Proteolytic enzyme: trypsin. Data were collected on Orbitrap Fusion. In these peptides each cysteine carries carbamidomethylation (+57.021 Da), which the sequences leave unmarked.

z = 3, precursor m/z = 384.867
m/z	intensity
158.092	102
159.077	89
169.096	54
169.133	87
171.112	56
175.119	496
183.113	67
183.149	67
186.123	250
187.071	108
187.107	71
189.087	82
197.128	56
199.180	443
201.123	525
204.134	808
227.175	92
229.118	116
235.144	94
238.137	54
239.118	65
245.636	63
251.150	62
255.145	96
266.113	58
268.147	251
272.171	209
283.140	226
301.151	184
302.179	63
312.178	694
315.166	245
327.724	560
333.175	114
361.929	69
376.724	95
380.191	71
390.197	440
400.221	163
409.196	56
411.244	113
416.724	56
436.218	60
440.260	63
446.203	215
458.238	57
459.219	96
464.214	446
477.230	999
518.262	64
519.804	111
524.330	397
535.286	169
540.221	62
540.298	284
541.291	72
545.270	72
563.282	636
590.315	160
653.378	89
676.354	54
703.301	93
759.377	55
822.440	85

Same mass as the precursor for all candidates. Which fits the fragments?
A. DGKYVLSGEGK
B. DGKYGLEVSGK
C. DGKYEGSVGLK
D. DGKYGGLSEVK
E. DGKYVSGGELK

A - DGKYVLSGEGK.

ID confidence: confident, 99%
Labelled peaks: {"159.077": "GE-CO internal", "183.113": "LS-H2O internal", "186.123": "y2-H2O", "187.071": "GE internal", "187.107": "y2-NH3", "201.123": "LS internal", "204.134": "y2", "239.118": "y5 2+", "283.140": "b3-H2O", "301.151": "b3", "315.166": "y3-H2O", "333.175": "y3", "390.197": "y4", "436.218": "a4", "446.203": "b4-H2O", "459.219": "y5-H2O", "464.214": "b4", "477.230": "y5", "535.286": "a5", "545.270": "b5-H2O", "563.282": "b5", "590.315": "y6"}